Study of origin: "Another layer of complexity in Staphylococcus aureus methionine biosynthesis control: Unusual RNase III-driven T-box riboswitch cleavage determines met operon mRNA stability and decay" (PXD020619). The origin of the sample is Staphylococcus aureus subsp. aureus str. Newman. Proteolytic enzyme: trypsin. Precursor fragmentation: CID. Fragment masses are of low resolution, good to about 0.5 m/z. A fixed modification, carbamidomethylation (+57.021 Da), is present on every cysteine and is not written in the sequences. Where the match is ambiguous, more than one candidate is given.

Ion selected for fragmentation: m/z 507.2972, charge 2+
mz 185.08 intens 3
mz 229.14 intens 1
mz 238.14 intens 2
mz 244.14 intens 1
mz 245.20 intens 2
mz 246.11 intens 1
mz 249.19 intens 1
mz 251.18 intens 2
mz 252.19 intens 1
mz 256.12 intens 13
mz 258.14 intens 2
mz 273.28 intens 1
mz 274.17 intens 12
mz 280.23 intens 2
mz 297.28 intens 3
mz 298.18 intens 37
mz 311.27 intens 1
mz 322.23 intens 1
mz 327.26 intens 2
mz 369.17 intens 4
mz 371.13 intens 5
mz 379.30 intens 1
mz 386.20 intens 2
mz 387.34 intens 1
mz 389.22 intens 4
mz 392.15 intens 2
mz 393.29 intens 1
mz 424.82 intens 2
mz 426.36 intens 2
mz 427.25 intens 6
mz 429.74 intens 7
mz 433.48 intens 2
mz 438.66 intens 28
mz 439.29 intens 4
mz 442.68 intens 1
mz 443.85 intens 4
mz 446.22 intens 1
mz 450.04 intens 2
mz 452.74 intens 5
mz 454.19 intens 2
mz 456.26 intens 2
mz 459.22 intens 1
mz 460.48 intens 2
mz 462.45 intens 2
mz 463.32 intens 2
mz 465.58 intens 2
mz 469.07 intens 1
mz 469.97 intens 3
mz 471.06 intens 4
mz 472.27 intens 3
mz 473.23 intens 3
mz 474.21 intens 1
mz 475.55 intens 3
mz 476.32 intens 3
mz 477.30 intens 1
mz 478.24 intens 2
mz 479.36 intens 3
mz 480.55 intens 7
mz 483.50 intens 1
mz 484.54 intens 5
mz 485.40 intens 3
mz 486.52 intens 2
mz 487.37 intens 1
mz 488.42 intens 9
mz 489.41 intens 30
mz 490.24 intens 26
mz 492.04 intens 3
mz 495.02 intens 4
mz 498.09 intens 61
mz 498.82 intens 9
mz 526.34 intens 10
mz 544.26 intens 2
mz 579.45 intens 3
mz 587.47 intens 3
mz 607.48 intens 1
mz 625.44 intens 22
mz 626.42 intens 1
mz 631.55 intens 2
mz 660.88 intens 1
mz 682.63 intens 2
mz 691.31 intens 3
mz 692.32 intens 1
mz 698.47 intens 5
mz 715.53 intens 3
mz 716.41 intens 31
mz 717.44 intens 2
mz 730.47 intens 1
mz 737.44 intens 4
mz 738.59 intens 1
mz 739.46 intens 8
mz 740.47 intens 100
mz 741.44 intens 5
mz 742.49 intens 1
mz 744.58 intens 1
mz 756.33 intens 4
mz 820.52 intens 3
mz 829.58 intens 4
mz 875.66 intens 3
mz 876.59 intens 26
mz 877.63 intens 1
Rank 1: HK[Label:13C(6)15N(2)]DVVELR[Label:13C(6)15N(4)] (prob. 99%)
Modified residues: a heavy SILAC label on K2 and a heavy SILAC label on R8; Monoisotopic mass: 1012.5784 Da; Explained intensity: 62%; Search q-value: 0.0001; Protein's organism: Staphylococcus aureus; Measured neutral mass: 1012.580 Da; Residues the ladder does not order: none
Peak labels:
185.08	y1+
256.12	b2-H2O+
274.17	b2+
298.18	y2+
371.13	b3-H2O+
389.22	b3+
427.25	y3+
438.66	y7++
488.42	b4+
498.09	precursor-H2O++
526.34	y4+
587.47	b5+
625.44	y5+
626.42	y5+ isotope
698.47	b6-H2O+
716.41	b6+
717.44	b6+ isotope
740.47	y6+
741.44	y6+ isotope
829.58	b7+
876.59	y7+
877.63	y7+ isotope